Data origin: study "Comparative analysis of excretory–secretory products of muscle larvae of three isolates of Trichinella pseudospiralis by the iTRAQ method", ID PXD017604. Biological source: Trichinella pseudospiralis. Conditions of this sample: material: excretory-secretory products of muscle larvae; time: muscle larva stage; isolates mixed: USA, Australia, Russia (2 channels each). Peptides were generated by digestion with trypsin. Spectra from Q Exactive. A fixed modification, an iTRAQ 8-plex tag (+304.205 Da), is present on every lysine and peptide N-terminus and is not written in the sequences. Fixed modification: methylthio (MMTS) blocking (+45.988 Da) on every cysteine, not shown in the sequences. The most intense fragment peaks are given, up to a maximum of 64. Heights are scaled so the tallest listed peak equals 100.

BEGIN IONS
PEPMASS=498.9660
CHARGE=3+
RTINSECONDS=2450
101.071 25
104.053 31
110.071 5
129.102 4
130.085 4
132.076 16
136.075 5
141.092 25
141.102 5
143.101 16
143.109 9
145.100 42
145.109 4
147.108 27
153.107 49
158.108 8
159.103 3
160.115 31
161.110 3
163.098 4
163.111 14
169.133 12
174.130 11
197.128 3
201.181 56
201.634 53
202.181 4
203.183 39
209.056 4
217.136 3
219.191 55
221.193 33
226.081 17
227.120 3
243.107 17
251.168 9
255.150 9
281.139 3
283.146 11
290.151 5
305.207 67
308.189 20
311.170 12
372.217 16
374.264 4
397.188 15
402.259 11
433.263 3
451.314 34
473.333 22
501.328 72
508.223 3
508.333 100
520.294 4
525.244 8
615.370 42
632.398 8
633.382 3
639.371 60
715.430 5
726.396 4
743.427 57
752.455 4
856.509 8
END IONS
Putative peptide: PVNQLMGK (0.99)
Modifications: only the fixed ones
Chemical formula: C52[13C]14H115N17[15N]2O17S
Matched intensity: 44%
Backbone bonds with an ion: 7 of 7
Stretches of unproven order: none
Peak assignments: 101.071 immonium Q | 104.053 immonium M | 305.207 tag ion | 374.264 a1+ | 402.259 b1+ | 451.314 y1+ | 473.333 a2+ | 501.328 b2+ | 508.333 y2+ | 615.370 b3+ | 639.371 y3+ | 715.430 a4+ | 726.396 b4-NH3+ | 743.427 b4+ | 752.455 y4+ | 856.509 b5+